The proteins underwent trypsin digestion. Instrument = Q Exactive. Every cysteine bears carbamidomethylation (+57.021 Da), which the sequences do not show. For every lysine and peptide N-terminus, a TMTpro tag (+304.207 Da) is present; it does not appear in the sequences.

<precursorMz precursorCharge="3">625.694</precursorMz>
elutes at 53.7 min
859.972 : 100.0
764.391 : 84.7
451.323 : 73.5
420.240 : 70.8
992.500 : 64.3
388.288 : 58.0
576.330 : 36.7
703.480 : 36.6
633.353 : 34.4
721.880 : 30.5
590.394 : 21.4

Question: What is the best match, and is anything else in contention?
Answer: DGVGMVEYLRK
P(correct): 0.99

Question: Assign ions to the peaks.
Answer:
420.240 b1
451.323 y1
576.330 b3
590.394 y2-NH3
633.353 b4
703.480 y3-NH3
764.391 b5
992.500 b7